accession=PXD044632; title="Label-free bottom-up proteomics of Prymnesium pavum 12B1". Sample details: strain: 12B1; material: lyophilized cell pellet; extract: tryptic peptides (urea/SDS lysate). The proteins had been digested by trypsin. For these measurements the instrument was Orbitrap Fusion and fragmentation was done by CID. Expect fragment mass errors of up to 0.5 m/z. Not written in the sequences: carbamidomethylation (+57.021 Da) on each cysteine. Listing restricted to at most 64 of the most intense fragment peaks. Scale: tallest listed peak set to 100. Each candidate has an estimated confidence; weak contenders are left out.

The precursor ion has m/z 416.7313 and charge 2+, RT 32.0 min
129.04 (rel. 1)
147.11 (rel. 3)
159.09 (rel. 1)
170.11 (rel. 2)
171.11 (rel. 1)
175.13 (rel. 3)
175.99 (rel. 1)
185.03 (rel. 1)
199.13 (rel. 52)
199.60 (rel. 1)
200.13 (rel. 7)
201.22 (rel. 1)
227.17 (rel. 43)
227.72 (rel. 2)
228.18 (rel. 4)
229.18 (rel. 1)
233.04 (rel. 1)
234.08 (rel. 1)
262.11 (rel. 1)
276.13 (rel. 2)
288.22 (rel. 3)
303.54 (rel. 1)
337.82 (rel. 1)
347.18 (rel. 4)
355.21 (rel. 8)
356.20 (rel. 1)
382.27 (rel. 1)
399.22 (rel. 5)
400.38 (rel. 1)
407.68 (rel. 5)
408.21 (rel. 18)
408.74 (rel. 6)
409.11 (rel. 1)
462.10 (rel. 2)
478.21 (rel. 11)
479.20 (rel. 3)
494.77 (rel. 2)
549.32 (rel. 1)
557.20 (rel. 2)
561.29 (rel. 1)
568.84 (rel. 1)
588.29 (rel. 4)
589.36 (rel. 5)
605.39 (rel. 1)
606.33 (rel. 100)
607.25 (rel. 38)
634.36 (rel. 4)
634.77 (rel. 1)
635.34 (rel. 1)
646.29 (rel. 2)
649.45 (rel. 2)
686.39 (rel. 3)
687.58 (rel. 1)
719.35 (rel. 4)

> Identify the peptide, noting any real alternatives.
LIQMAEK [99%]

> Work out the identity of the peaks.
- y1, 147.11
- a2, 199.13
- b2, 227.17
- y2, 276.13
- y3, 347.18
- b3, 355.21
- b3+i, 356.20
- precursor-H2O^2, 407.68
- y4, 478.21
- y4+i, 479.20
- y5-H2O, 588.29
- y5, 606.33
- y5+i, 607.25
- b6, 686.39
- b6+i, 687.58
- y6, 719.35

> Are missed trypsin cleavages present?
No.

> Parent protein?
Multifunctional fusion protein (AB1Y20_019795, A0AB34JV15), residues 650 to 656; it is shared, with other genes numbering 1.

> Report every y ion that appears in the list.
y1, y2, y3, y4, y5 and y6.